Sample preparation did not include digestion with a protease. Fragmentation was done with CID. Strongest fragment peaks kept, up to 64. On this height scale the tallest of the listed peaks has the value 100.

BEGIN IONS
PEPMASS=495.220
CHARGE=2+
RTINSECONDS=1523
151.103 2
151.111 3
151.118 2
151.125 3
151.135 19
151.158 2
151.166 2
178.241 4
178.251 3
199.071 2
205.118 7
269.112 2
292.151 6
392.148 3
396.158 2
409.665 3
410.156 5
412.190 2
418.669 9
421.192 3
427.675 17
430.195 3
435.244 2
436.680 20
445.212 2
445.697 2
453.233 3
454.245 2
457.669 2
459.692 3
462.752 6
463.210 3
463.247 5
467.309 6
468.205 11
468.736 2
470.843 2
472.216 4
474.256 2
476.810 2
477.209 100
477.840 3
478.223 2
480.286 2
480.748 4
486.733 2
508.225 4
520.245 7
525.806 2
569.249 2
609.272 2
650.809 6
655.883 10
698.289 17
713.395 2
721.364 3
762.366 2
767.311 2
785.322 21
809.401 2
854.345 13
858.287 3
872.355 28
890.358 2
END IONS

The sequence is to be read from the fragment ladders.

Precursor record: m/z 495.220 | charge 2+ | neutral mass 988.425 Da.

With water plus a proton (19.018) as the starting point, the y ladder from the C-terminus reads:
y2 205.118: +186.100 = maybe S + V; order not shown
y3 292.151: +87.033 = S
y4 421.192: +129.041 = E
y5 508.225: +87.033 = S
y6 609.272: +101.047 = T
Remaining mass between the last y ion and MH+: 380.16 = a gap of unknown composition

b series, read from the N-terminus, starting from a proton (1.007):
b(n) 569.249: +568.242 = a gap of unknown composition
b(n) 698.289: +129.040 = E
b(n) 785.322: +87.033 = S
b(n) 872.355: +87.033 = S
Taking water and the last b ion from MH+ leaves 99.07 = V

What the steps support is [gap 380.16]TSESSV; they leave the rest open.

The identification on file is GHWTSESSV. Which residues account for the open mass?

- GHW: calculated 380.160, observed 380.16
The peptide's calculated mass is 988.425 Da.

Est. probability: 99%
Fragment assignments: 205.118 -> y2, 292.151 -> y3, 421.192 -> y4, 427.675 -> b8-H2O++, 436.680 -> b8++, 508.225 -> y5, 569.249 -> b5, 609.272 -> y6, 698.289 -> b6, 767.311 -> b7-H2O, 785.322 -> b7, 854.345 -> b8-H2O, 872.355 -> b8